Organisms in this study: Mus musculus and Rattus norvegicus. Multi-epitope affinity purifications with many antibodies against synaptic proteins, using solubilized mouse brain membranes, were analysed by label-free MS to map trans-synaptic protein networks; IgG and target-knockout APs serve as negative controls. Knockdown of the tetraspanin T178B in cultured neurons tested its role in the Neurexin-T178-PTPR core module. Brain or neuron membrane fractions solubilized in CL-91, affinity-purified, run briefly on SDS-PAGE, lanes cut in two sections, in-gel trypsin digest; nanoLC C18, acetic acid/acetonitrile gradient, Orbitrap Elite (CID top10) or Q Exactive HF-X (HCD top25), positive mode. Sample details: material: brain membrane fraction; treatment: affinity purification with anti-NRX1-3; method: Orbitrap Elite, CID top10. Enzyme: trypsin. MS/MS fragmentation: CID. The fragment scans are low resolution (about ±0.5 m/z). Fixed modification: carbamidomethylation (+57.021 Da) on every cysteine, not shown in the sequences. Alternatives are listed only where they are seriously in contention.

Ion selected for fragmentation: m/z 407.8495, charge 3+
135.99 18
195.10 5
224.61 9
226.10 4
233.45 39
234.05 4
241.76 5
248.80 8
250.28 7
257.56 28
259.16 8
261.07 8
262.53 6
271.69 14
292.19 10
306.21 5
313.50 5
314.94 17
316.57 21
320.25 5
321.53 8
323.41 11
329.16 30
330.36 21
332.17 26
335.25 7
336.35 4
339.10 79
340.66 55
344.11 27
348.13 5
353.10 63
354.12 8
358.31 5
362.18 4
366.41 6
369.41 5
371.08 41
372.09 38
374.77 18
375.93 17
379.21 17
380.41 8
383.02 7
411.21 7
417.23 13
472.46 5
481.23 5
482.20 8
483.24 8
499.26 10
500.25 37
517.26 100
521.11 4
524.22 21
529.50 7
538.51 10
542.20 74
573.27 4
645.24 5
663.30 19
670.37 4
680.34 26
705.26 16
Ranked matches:
1) GHESMYQQNK [99%]
Modifications: none
Theoretical neutral mass: 1220.5244 Da
Mass error: +1.8 ppm
Intensity explained: 46%
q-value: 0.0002
Neutral mass: 1220.527 Da
Residues the ladder does not order: G1-H2, E3-S4
Annotation:
  517.26 y4
  542.20 b5
  353.10 b6^2
  340.66 y5^2
  371.08 y3-18
  344.11 b6-18^2
  680.34 y5
  524.22 b5-18
  135.99 immonium Y
  705.26 b6
  271.69 b5^2
  417.23 b7^2
  499.26 y4-18
  538.51 b9^2
  261.07 y2
  411.21 b4
  306.21 b3-18
  481.23 b8^2
  195.10 b2